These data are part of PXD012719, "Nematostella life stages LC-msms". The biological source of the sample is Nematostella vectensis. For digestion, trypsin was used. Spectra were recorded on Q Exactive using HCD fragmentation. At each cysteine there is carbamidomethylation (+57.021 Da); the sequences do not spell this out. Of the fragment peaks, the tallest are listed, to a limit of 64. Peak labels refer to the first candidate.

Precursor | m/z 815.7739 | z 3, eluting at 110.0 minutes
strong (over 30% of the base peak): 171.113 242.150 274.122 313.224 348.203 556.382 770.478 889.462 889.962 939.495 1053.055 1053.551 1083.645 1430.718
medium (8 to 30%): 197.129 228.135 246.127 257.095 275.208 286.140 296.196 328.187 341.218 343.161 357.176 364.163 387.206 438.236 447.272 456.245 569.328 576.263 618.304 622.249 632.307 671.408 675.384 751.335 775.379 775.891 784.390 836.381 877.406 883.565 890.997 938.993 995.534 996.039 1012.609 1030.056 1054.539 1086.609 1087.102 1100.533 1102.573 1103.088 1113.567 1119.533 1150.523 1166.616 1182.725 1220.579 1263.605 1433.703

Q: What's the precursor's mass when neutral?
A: Take the m/z, subtract 1.00728, multiply what remains by 3, and you get 2444.300 Da.

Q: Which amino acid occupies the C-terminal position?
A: Residue: lysine (K).

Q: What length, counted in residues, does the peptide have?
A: 23 amino acid residues.

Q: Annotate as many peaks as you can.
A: b3 at 242.150, y16++ iso1 at 889.962, y13 at 1430.718, b2 at 171.113, y19++ iso1 at 1053.551, y16++ at 889.462, internal PLH at 348.203, y19++ at 1053.055, a4 at 313.224, y17++ iso1 at 939.495, y10 at 1119.533, y17++ at 938.993, y14++ at 784.390, y18++ iso1 at 996.039, b5 at 456.245, y11 at 1220.579, internal VDL at 328.187, b4 at 341.218, internal AVD at 286.140, y5 at 622.249, y7 at 836.381, b5-H2O at 438.236, y14-H2O++ at 775.379, y3 at 364.163, y22++ at 1166.616, internal GAV at 228.135, y18++ at 995.534, internal VPLH at 447.272, b6 at 569.328, internal GAVD at 343.161

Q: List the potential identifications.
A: LGAVDLVPLHPITPSVTLEECGK, 99%
Further peaks fit a co-eluting peptide: LCLYDGKEGNLVAEIVDPALKK (3+), giving b2 at 274.122, y2 at 275.208, b3 at 387.206, y5 at 556.382, y6 at 671.408, y7 at 770.478, y8 at 883.565, y9 at 1012.609, y10 at 1083.645, b10 at 1150.523, b11 at 1263.605, b13 at 1433.703